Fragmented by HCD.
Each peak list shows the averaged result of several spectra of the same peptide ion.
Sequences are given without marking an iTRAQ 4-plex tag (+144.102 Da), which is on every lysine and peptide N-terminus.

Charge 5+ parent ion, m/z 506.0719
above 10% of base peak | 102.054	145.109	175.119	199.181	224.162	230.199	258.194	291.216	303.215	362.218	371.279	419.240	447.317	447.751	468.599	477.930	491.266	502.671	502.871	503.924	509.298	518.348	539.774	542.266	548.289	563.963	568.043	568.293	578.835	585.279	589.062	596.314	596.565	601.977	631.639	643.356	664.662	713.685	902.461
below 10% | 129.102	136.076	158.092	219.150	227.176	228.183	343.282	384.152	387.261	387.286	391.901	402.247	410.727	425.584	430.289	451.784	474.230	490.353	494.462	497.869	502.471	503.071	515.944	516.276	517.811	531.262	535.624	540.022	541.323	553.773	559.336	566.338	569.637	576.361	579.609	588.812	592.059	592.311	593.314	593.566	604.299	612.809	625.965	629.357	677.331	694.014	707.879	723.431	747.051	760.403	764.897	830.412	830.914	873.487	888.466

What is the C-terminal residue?
The residue is arginine (R).

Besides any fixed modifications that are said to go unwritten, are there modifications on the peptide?
No.

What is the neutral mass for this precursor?
2525.323 Da, found by subtracting 1.00728 from the m/z and multiplying the difference by 5.

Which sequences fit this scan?
#1 LIFVREDREENSGNFEKR, near certain

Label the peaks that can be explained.
175.12 y1 +R; 447.32 y2 +K; 224.16 y2++; 576.36 y3 +E; 723.43 y4 +F; 362.22 y4++; 419.24 y5++ +N; 447.75 y6++ +G; 491.27 y7++ +S; 548.29 y8++ +N; 612.81 y9++ +E; 677.33 y10++ +E; 503.92 y11+++ +R; 542.27 y12+++ +D; 585.28 y13+++ +E; 258.19 b1 +L; 371.28 b2 +I; 518.35 b3 +F; 387.26 b5++ +VR; 451.78 b6++ +E; 509.30 b7++ +D; 391.90 b8+++ +R; 477.93 b10+++ +EE; 515.94 b11+++ +N; 563.96 b13+++ +SG; 902.46 b14++ +N; 601.98 b14+++; 694.01 b16+++ +FE; 158.09 y1-NH3; 430.29 y2-NH3; 559.34 y3-NH3; 410.73 y5-NH3++; 539.77 y8-NH3++; 604.30 y9-NH3++; 578.84 b8-NH3++; 643.36 b9-NH3++; 707.88 b10-NH3++; 764.90 b11-NH3++; 230.20 a1; 343.28 a2; 490.35 a3; 502.47 precursor-H2O^5; 502.67 precursor-NH3^5; 402.25 internal-EK; 102.05 imm E; 145.11 cleaved tag; 502.87 precursor-NH3^5 isotope; 503.07 precursor-NH3^5 2nd isotope; 516.28 b11+++ isotope

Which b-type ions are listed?
b1, b2, b3, b5, b6, b7, b8, b10, b11, b13, b14 and b16.

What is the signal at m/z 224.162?
The m/z 224.162 peak is y2++, meaning the last 2 residues (KR), charge 2+.